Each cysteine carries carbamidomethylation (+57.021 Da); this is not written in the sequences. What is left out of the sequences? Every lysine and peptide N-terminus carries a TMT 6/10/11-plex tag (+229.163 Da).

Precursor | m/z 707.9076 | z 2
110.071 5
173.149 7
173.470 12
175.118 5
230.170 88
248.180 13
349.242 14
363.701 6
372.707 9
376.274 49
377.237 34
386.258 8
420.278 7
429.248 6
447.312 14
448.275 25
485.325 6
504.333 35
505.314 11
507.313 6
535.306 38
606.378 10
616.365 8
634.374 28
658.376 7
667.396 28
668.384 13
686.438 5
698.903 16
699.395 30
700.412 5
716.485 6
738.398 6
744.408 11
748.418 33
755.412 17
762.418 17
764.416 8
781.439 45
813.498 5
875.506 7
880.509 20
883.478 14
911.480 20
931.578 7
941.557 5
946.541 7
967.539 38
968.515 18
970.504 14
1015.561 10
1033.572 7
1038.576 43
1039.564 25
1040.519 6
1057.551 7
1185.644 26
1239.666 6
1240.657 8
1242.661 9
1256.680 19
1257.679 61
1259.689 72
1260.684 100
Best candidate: FASVNYGAK, 99%
Modifications: only the fixed ones
Molecular formula: C60[13C]8H105N13[15N]2O17
Bond coverage: 8 of 8
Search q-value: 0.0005
Protein match: sphingolipid C(9)-methyltransferase (CTHT_0071450, G0SFN1)
Organism: Chaetomium thermophilum
Measured neutral mass: 1413.801 Da
Residues whose order the peaks leave open: none
Annotated peaks:
230.170: tag ion
376.274: y1
781.439: y5
1038.576: y8
535.306: b3
967.539: y7
504.333: y3
377.237: b1
748.418: b5
699.395: p-NH3²⁺
667.396: y4
634.374: b4
448.275: b2
880.509: y6
911.480: b6
698.903: p-H2O²⁺
349.242: a1
447.312: y2
606.378: a4
764.416: y5-NH3
616.365: b4-H2O
420.278: a2
507.313: a3

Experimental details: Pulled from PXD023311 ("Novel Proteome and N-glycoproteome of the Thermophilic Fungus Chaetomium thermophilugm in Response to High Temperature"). Taxon: Thermochaetoides thermophila. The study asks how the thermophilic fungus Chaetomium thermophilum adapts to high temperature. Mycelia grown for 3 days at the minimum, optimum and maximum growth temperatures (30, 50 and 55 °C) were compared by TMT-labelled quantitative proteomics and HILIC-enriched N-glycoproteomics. Sample conditions: strain: CGMCC 3.17990; material: mycelium; medium: CCM medium; time: 3 days growth; temperature: 30, 50 and 55 °C mixed in one TMT set; fraction: 5. Peptides were produced with trypsin as the protease. Acquisition: HCD on Q Exactive Plus.